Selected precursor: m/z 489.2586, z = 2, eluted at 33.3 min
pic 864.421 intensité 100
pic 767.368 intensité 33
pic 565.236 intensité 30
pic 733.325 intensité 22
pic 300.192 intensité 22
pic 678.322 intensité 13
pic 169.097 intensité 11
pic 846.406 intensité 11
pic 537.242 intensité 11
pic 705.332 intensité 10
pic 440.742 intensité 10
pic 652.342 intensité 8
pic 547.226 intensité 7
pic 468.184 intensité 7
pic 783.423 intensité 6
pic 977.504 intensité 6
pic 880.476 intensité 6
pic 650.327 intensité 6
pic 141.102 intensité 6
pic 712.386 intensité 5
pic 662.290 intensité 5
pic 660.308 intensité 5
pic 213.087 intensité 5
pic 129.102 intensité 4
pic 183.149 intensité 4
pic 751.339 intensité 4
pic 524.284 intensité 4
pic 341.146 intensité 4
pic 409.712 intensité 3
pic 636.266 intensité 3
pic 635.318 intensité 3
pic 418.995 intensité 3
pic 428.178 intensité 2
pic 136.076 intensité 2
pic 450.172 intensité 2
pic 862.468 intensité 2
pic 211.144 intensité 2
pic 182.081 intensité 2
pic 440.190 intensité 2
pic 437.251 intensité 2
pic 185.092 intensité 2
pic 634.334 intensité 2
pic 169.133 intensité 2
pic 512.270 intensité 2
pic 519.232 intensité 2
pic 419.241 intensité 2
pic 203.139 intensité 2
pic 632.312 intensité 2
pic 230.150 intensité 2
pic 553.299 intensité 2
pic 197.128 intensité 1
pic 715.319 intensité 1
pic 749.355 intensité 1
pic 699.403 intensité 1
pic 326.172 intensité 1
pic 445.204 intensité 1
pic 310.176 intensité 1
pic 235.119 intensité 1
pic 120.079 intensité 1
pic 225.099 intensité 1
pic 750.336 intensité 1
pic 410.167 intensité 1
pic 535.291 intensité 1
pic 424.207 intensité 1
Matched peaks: 203.139 is y2 +AL, 300.192 is y3 +P, 437.251 is y4 +H, 524.284 is y5 +S, 652.342 is y6 +Q, 767.368 is y7 +D, 864.421 is y8 +P, 211.144 is b2 +LP, 326.172 is b3 +D, 678.322 is b6 +QSH, 846.406 is b8 +PA, 419.241 is y4-H2O, 634.334 is y6-H2O, 635.318 is y6-NH3, 749.355 is y7-H2O, 750.336 is y7-NH3, 660.308 is b6-H2O, 183.149 is a2, 650.327 is a6, 977.504 is precursor, 141.102 is internal PA-CO, 169.097 is internal PA, 185.092 is internal PD-CO, 213.087 is internal PD, 225.099 is internal SH, 235.119 is internal HP, 341.146 is internal PDQ, 428.178 is internal PDQS, 468.184 is internal DQSH, 565.236 is internal PDQSH, 662.290 is internal PDQSHP
Possible identities:
  LPDQSHPAL: high
Chemical formula: C43H68N12O14
Precursor mass error: +5.0 ppm
Cleavages seen: 8 of 8
Protein match: E3 ubiquitin-protein ligase RNF135 (RNF135, Q8IUD6)
Position in protein: 240-248
Protein's organism: Homo sapiens
Residues the ladder does not order: none

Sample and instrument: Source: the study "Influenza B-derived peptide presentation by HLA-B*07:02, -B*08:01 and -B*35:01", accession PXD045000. organism=Homo sapiens. The experiment did not involve protease digestion of the sample. Measurements were performed with Q Exactive as the instrument.